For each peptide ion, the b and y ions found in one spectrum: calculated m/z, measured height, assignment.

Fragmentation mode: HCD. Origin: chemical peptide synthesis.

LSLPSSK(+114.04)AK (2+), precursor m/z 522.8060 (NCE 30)
147.113	6	y1
201.123	13	b2
218.150	1	y2
366.206	48	y6++
422.748	14	y7++
460.288	2	y3
547.320	5	y4
634.352	11	y5
731.405	100	y6
844.489	8	y7
931.521	10	y8

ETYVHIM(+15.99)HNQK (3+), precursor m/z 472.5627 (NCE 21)
147.113	2	y1
231.098	6	b2
263.640	1	y4++
275.171	1	y2
337.158	3	y5++
389.214	5	y3
393.700	12	y6++
462.229	100	y7++
511.764	56	y8++
526.273	7	y4
593.295	73	y9++
635.288	7	b10++
643.819	12	y10++
673.309	2	y5
786.393	2	y6

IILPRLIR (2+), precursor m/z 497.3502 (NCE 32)
175.119	90	y1
227.175	100	b2
288.203	4	y2
327.724	37	y5++
340.259	8	b3
384.266	34	y6++
401.287	7	y3
440.808	27	y7++
593.413	9	b5
654.441	37	y5
706.497	17	b6
767.525	24	y6
819.581	46	b7
880.609	7	y7

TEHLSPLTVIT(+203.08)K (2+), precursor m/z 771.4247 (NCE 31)
147.113	10	y1
231.098	5	b2
368.156	100	b3
440.232	1	b8++
451.240	1	y2
481.241	61	b4
489.766	3	b9++
568.273	49	b5
656.380	6	y10++
778.409	7	b7
879.457	9	b8
974.577	5	y7
978.525	25	b9
1061.609	7	y8
1091.609	30	b10

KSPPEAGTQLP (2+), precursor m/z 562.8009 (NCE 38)
116.071	100	y1
216.134	6	b2
229.155	13	y2
270.145	3	b5++
305.663	3	b6++
313.187	3	b3
334.174	3	b7++
384.698	3	b8++
539.282	9	b5
610.320	6	b6
667.341	8	b7
768.389	8	b8
896.447	23	b9
996.500	3	y10
1009.531	4	b10

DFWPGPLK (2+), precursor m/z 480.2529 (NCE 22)
147.113	4	y1
263.103	23	b2
349.205	16	y6++
357.250	2	y3
414.271	6	y4
422.739	1	y7++
449.182	16	b3
511.324	100	y5
546.235	2	b4
697.403	64	y6
813.393	2	b7

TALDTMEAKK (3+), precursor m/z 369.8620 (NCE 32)
147.113	53	y1
173.092	94	b2
173.626	4	y3++
275.208	64	y2
286.176	8	b3
303.668	4	y5++
346.245	71	y3
354.191	12	y6++
401.203	13	b4
411.705	10	y7++
468.247	8	y8++
475.287	76	y4
502.251	4	b5
606.328	53	y5
707.376	75	y6
822.403	100	y7
935.487	2	y8

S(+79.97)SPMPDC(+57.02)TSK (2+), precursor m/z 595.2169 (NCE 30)
147.113	4	y1
234.145	2	y2
335.193	2	y3
352.090	4	b3
354.155	4	y6++
419.675	3	y7++
468.202	43	y8++
495.223	7	y4
511.718	2	y9++
610.250	4	y5
707.303	100	y6
838.343	66	y7
935.396	18	y8
1022.428	2	y9

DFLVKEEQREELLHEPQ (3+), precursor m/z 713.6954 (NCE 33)
147.076	16	y1
244.129	100	y2
263.103	49	b2
373.172	3	y3
376.187	31	b3
475.255	4	b4
510.231	3	y4
623.315	1	y5
702.344	7	b11++
732.393	2	b6
736.399	1	y6
758.886	7	b12++
768.868	2	y12++
815.428	5	b13++
832.916	4	y13++
861.435	3	b7
882.450	3	y14++
883.957	8	b14++
948.479	7	b15++

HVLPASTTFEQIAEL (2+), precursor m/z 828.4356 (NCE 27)
132.102	8	y1
237.135	21	b2
261.145	23	y2
332.182	13	y3
350.219	48	b3
404.222	9	b8++
445.266	11	y4
477.756	25	b9++
518.309	12	b5
542.277	76	b10++
573.324	6	y5
605.341	10	b6
606.306	46	b11++
662.848	59	b12++
698.367	27	b13++
706.388	20	b7
762.888	5	b14++
807.436	43	b8
954.504	42	b9
1083.547	38	b10
1211.605	100	b11
1306.652	6	y12
1324.690	36	b12
1395.727	30	b13
1524.769	3	b14

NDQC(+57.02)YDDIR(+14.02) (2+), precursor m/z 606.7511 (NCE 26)
189.135	18	y1
230.077	29	b2
302.219	61	y2
348.172	1	y5++
358.136	32	b3
417.246	13	y3
428.187	5	y6++
492.216	24	y7++
518.166	15	b4
532.273	38	y4
549.730	9	y8++
681.230	1	b5
695.336	82	y5
855.367	100	y6
911.284	4	b7
983.425	26	y7